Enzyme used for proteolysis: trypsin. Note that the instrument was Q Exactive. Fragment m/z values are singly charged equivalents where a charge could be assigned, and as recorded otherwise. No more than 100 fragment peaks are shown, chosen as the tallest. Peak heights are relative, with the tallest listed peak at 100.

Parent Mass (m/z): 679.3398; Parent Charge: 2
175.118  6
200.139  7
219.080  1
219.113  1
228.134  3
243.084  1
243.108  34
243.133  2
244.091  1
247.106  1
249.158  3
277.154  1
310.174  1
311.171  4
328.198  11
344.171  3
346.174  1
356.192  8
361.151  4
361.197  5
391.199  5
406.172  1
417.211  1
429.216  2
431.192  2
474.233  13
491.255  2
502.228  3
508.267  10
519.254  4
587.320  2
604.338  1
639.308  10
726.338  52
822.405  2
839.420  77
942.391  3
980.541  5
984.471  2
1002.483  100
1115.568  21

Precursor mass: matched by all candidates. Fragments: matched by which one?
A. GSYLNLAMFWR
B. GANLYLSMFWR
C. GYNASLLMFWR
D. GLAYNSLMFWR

Option B. Ion matches (b and y): 4 for A, 11 for B, 5 for C and 6 for D.

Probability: 99%
Labelled peaks:
| m/z | ion |
|---|---|
| 175.118 | y1 |
| 361.197 | y2 |
| 508.267 | y3 |
| 639.308 | y4 |
| 726.338 | y5 |
| 839.420 | y6 |
| 1002.483 | y7 |
| 1115.568 | y8 |
| 243.108 | b3 |
| 356.192 | b4 |
| 519.254 | b5 |
| 344.171 | y2-NH3 |
| 984.471 | y7-H2O |
| 502.228 | b5-NH3 |
| 328.198 | a4 |
| 200.139 | internal NL-CO |
| 219.080 | internal SM |
| 228.134 | internal NL |
| 249.158 | internal LY-CO |
| 277.154 | internal LY |
| 391.199 | internal NLY |